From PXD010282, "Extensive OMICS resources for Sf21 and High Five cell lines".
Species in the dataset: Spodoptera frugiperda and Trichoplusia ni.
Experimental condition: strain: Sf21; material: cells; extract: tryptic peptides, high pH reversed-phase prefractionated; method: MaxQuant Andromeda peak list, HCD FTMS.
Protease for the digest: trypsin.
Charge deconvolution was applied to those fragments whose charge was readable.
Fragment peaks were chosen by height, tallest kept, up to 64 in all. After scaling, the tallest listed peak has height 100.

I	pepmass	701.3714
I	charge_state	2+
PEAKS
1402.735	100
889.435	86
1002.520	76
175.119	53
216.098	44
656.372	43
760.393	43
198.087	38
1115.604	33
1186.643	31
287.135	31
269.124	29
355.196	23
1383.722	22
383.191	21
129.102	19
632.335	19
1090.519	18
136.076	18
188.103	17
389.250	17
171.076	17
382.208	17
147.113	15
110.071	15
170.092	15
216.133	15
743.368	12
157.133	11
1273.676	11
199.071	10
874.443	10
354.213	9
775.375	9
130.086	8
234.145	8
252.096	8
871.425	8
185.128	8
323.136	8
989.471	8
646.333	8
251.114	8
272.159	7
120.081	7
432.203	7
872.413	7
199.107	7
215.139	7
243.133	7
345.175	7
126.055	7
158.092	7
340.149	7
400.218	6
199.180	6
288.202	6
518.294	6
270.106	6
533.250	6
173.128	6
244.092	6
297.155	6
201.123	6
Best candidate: QSALLEQNETLR
Posterior probability: 99%
PTMs: none | Chemical formula: C58H100N18O22 | Precursor error: +1.6 ppm | Precursor neutral mass: 1400.728 Da | Order taken from the database: none
Assignments: 157.133 internal-AL-CO; 158.092 y1-NH3; 175.119 y1; 185.128 internal-AL; 188.103 a2; 198.087 b2-H2O; 199.071 b2-NH3; 215.139 internal-TL; 216.098 b2; 243.133 internal-LE; 244.092 internal-NE; 269.124 b3-H2O; 270.106 b3-NH3; 272.159 internal-SAL; 287.135 b3; 288.202 y2; 382.208 b4-H2O; 383.191 b4-NH3; 389.250 y3; 400.218 b4; 518.294 y4; 632.335 y5; 743.368 y6-NH3; 760.393 y6; 871.425 y7-H2O; 872.413 y7-NH3; 889.435 y7; 1002.520 y8; 1115.604 y9; 1186.643 y10; 1273.676 y11